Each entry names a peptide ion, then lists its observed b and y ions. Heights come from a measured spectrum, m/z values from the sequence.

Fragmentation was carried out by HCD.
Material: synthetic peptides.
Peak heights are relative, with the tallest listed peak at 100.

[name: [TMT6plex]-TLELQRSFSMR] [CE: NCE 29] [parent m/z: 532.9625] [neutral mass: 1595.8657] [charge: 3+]
│ M/Z │ intensity │ Ion │
│ 175.119 │ 40 │ y1 │
│ 306.159 │ 2 │ y2 │
│ 331.218 │ 4 │ b1 │
│ 392.200 │ 2 │ y6^2 │
│ 393.191 │ 6 │ y3 │
│ 444.302 │ 9 │ b2 │
│ 485.798 │ 18 │ b6^2 │
│ 512.771 │ 100 │ y8^2 │
│ 540.260 │ 11 │ y4 │
│ 573.345 │ 69 │ b3 │
│ 577.293 │ 2 │ y9^2 │
│ 602.848 │ 9 │ b8^2 │
│ 627.292 │ 23 │ y5 │
│ 633.835 │ 8 │ y10^2 │
│ 646.364 │ 33 │ b9^2 │
│ 686.429 │ 12 │ b4 │
│ 711.884 │ 32 │ b10^2 │

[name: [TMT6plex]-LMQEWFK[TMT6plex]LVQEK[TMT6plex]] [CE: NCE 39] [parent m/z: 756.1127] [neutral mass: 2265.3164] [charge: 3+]
│ M/Z │ intensity │ Ion │
│ 343.254 │ 73 │ b1 │
│ 376.276 │ 82 │ y1 │
│ 474.295 │ 39 │ b2 │
│ 505.318 │ 43 │ y2 │
│ 601.897 │ 33 │ y6^2 │
│ 602.353 │ 27 │ b3 │
│ 633.377 │ 76 │ y3 │
│ 675.431 │ 28 │ y7^2 │
│ 711.404 │ 100 │ b7^2 │
│ 731.396 │ 55 │ b4 │
│ 732.445 │ 64 │ y4 │
│ 767.946 │ 71 │ b8^2 │
│ 768.471 │ 87 │ y8^2 │
│ 817.481 │ 44 │ b9^2 │
│ 832.992 │ 17 │ y9^2 │
│ 845.529 │ 42 │ y5 │
│ 881.510 │ 25 │ b10^2 │
│ 897.022 │ 23 │ y10^2 │
│ 917.475 │ 20 │ b5 │
│ 946.031 │ 18 │ b11^2 │
│ 962.542 │ 41 │ y11^2 │
│ 1064.544 │ 13 │ b6 │
│ 1202.787 │ 7 │ y6 │
│ 1349.856 │ 4 │ y7 │

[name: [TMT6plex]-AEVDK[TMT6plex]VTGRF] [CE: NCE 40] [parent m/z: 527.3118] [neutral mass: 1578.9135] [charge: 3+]
│ M/Z │ intensity │ Ion │
│ 166.086 │ 17 │ y1 │
│ 290.166 │ 3 │ y5^2 │
│ 301.207 │ 28 │ b1 │
│ 322.187 │ 4 │ y2 │
│ 379.209 │ 9 │ y3 │
│ 430.250 │ 48 │ b2 │
│ 468.795 │ 97 │ y6^2 │
│ 480.257 │ 13 │ y4 │
│ 501.305 │ 100 │ b5^2 │
│ 526.309 │ 9 │ y7^2 │
│ 529.318 │ 20 │ b3 │
│ 550.839 │ 52 │ b6^2 │
│ 575.843 │ 16 │ y8^2 │
│ 601.363 │ 24 │ b7^2 │
│ 629.874 │ 43 │ b8^2 │
│ 640.364 │ 39 │ y9^2 │
│ 644.345 │ 80 │ b4 │
│ 1051.610 │ 3 │ y7 │

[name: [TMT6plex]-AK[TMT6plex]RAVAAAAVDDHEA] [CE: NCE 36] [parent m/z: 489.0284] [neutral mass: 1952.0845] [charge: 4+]
│ M/Z │ intensity │ Ion │
│ 219.098 │ 1 │ y2 │
│ 272.194 │ 2 │ b3^3 │
│ 352.574 │ 3 │ b6^3 │
│ 356.156 │ 5 │ y3 │
│ 376.254 │ 7 │ b7^3 │
│ 399.933 │ 10 │ b8^3 │
│ 423.612 │ 26 │ b9^3 │
│ 456.634 │ 10 │ b10^3 │
│ 471.183 │ 3 │ y4 │
│ 494.977 │ 50 │ b11^3 │
│ 528.358 │ 3 │ b6^2 │
│ 533.319 │ 100 │ b12^3 │
│ 563.877 │ 10 │ b7^2 │
│ 579.005 │ 2 │ b13^3 │
│ 586.210 │ 3 │ y5 │
│ 599.395 │ 27 │ b8^2 │
│ 634.914 │ 46 │ b9^2 │
│ 684.448 │ 6 │ b10^2 │
│ 685.279 │ 2 │ y6 │
│ 741.961 │ 8 │ b11^2 │
│ 799.475 │ 14 │ b12^2 │

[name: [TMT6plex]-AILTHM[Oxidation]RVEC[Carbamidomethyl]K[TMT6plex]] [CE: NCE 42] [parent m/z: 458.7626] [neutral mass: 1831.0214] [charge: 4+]
│ M/Z │ intensity │ Ion │
│ 268.657 │ 1 │ y2^2 │
│ 301.207 │ 73 │ b1 │
│ 376.276 │ 20 │ y1 │
│ 383.245 │ 3 │ b5^2 │
│ 414.291 │ 100 │ b2 │
│ 460.763 │ 11 │ y5^2 │
│ 527.375 │ 37 │ b3 │
│ 534.281 │ 3 │ y6^2 │
│ 536.306 │ 15 │ y2 │
│ 602.810 │ 1 │ y7^2 │
│ 628.423 │ 12 │ b4 │
│ 653.334 │ 1 │ y8^2 │
│ 665.349 │ 8 │ y3 │
│ 764.417 │ 7 │ y4 │
│ 766.418 │ 1 │ y10^2 │

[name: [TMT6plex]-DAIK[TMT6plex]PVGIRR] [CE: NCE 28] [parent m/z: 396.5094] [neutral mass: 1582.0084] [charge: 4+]
│ M/Z │ intensity │ Ion │
│ 166.114 │ 3 │ y2^2 │
│ 175.119 │ 32 │ y1 │
│ 222.656 │ 2 │ y3^2 │
│ 251.166 │ 5 │ y4^2 │
│ 331.220 │ 2 │ y2 │
│ 345.197 │ 8 │ b1 │
│ 349.227 │ 15 │ y6^2 │
│ 352.240 │ 4 │ y7^3 │
│ 413.613 │ 26 │ y9^3 │
│ 416.234 │ 32 │ b2 │
│ 443.792 │ 100 │ b4^2 │
│ 470.306 │ 22 │ b9^3 │
│ 492.318 │ 2 │ b5^2 │
│ 501.326 │ 14 │ y4 │
│ 527.856 │ 7 │ y7^2 │
│ 529.318 │ 7 │ b3 │
│ 541.852 │ 3 │ b6^2 │
│ 570.363 │ 10 │ b7^2 │
│ 600.394 │ 3 │ y5 │
│ 626.905 │ 4 │ b8^2 │
│ 697.447 │ 11 │ y6 │

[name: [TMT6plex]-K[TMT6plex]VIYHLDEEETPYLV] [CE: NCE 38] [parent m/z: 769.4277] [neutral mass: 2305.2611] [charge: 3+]
│ M/Z │ intensity │ Ion │
│ 118.086 │ 5 │ y1 │
│ 231.170 │ 21 │ y2 │
│ 294.218 │ 3 │ b1^2 │
│ 343.752 │ 6 │ b2^2 │
│ 400.294 │ 20 │ b3^2 │
│ 481.826 │ 38 │ b4^2 │
│ 491.286 │ 5 │ y4 │
│ 550.355 │ 90 │ b5^2 │
│ 587.428 │ 11 │ b1 │
│ 606.897 │ 39 │ b6^2 │
│ 664.411 │ 100 │ b7^2 │
│ 686.497 │ 11 │ b2 │
│ 728.932 │ 48 │ b8^2 │
│ 793.453 │ 44 │ b9^2 │
│ 799.581 │ 16 │ b3 │
│ 857.974 │ 28 │ b10^2 │
│ 908.498 │ 12 │ b11^2 │
│ 962.644 │ 18 │ b4 │
│ 1099.703 │ 6 │ b5 │

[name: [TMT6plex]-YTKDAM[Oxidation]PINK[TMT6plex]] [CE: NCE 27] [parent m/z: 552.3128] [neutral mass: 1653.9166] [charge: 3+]
│ M/Z │ intensity │ Ion │
│ 350.731 │ 81 │ y4^2 │
│ 376.276 │ 10 │ y1 │
│ 404.724 │ 6 │ b5^2 │
│ 424.249 │ 23 │ y5^2 │
│ 478.241 │ 43 │ b6^2 │
│ 490.319 │ 54 │ y2 │
│ 526.768 │ 8 │ b7^2 │
│ 583.310 │ 12 │ b8^2 │
│ 603.403 │ 9 │ y3 │
│ 622.376 │ 4 │ b3 │
│ 700.456 │ 100 │ y4 │
│ 737.403 │ 9 │ b4 │
│ 808.440 │ 17 │ b5 │
│ 847.491 │ 4 │ y5 │
│ 955.476 │ 32 │ b6 │

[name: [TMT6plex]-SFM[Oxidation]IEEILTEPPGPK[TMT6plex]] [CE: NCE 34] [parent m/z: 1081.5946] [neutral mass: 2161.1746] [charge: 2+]
│ M/Z │ intensity │ Ion │
│ 317.202 │ 6 │ b1 │
│ 376.276 │ 9 │ y1 │
│ 464.271 │ 6 │ b2 │
│ 473.328 │ 16 │ y2 │
│ 530.350 │ 16 │ y3 │
│ 611.306 │ 6 │ b3 │
│ 627.403 │ 19 │ y4 │
│ 724.456 │ 100 │ y5 │
│ 853.433 │ 6 │ b5 │
│ 954.546 │ 8 │ y7 │
│ 982.475 │ 10 │ b6 │
│ 1067.630 │ 6 │ y8 │
│ 1095.559 │ 6 │ b7 │
│ 1180.714 │ 2 │ y9 │
│ 1208.643 │ 4 │ b8 │
│ 1309.691 │ 4 │ b9 │
│ 1438.734 │ 5 │ b10 │

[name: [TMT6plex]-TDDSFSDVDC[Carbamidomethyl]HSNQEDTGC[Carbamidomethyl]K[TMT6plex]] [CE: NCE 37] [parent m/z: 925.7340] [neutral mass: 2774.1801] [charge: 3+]
│ M/Z │ intensity │ Ion │
│ 331.218 │ 14 │ b1 │
│ 376.276 │ 43 │ y1 │
│ 446.245 │ 40 │ b2 │
│ 536.306 │ 23 │ y2 │
│ 561.272 │ 74 │ b3 │
│ 593.328 │ 53 │ y3 │
│ 648.304 │ 31 │ b4 │
│ 694.376 │ 88 │ y4 │
│ 702.822 │ 23 │ y10^2 │
│ 754.812 │ 12 │ b11^2 │
│ 782.838 │ 14 │ y11^2 │
│ 795.372 │ 27 │ b5 │
│ 798.328 │ 22 │ b12^2 │
│ 809.402 │ 57 │ y5 │
│ 840.351 │ 7 │ y12^2 │
│ 855.349 │ 15 │ b13^2 │
│ 882.404 │ 24 │ b6 │
│ 919.378 │ 7 │ b14^2 │
│ 938.445 │ 34 │ y6 │
│ 947.399 │ 6 │ y14^2 │
│ 983.900 │ 5 │ b15^2 │
│ 997.431 │ 100 │ b7 │
│ 1066.504 │ 18 │ y7 │
│ 1096.500 │ 22 │ b8 │
│ 1180.547 │ 28 │ y8 │
│ 1211.526 │ 76 │ b9 │
│ 1267.579 │ 33 │ y9 │
│ 1371.557 │ 23 │ b10 │

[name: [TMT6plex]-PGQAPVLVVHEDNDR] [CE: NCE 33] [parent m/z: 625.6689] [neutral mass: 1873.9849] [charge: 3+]
│ M/Z │ intensity │ Ion │
│ 175.119 │ 35 │ y1 │
│ 290.146 │ 2 │ y2 │
│ 384.244 │ 2 │ b2 │
│ 393.162 │ 89 │ y6^2 │
│ 404.189 │ 29 │ y3 │
│ 442.696 │ 32 │ y7^2 │
│ 492.231 │ 15 │ y8^2 │
│ 512.303 │ 26 │ b3 │
│ 519.216 │ 22 │ y4 │
│ 548.773 │ 12 │ y9^2 │
│ 583.340 │ 98 │ b4 │
│ 614.374 │ 7 │ b10^2 │
│ 646.833 │ 6 │ y11^2 │
│ 648.258 │ 57 │ y5 │
│ 678.896 │ 5 │ b11^2 │
│ 680.393 │ 2 │ b5 │
│ 682.352 │ 1 │ y12^2 │
│ 736.409 │ 5 │ b12^2 │
│ 779.461 │ 92 │ b6 │
│ 785.317 │ 100 │ y6 │
│ 793.430 │ 1 │ b13^2 │
│ 850.944 │ 6 │ b14^2 │
│ 884.386 │ 60 │ y7 │
│ 892.545 │ 64 │ b7 │
│ 983.454 │ 26 │ y8 │
│ 991.614 │ 30 │ b8 │
│ 1090.682 │ 15 │ b9 │
│ 1096.538 │ 12 │ y9 │
│ 1195.607 │ 2 │ y10 │
│ 1292.659 │ 4 │ y11 │

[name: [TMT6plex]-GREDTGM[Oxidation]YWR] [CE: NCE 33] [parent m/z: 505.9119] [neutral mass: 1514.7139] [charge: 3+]
│ M/Z │ intensity │ Ion │
│ 175.119 │ 16 │ y1 │
│ 222.150 │ 4 │ b2^2 │
│ 286.671 │ 4 │ b3^2 │
│ 344.185 │ 100 │ b4^2 │
│ 361.198 │ 5 │ y2 │
│ 394.709 │ 4 │ b5^2 │
│ 423.219 │ 4 │ b6^2 │
│ 496.737 │ 9 │ b7^2 │
│ 524.262 │ 11 │ y3 │
│ 578.269 │ 13 │ b8^2 │
│ 671.297 │ 7 │ y4 │
│ 728.318 │ 4 │ y5 │
│ 829.366 │ 7 │ y6 │

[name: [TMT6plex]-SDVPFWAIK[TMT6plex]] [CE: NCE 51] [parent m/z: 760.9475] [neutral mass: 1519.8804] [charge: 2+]
│ M/Z │ intensity │ Ion │
│ 317.202 │ 14 │ b1 │
│ 376.276 │ 13 │ y1 │
│ 432.229 │ 100 │ b2 │
│ 489.360 │ 5 │ y2 │
│ 531.298 │ 13 │ b3 │
│ 560.397 │ 4 │ y3 │
│ 628.350 │ 5 │ b4 │
│ 746.476 │ 1 │ y4 │
│ 775.419 │ 3 │ b5 │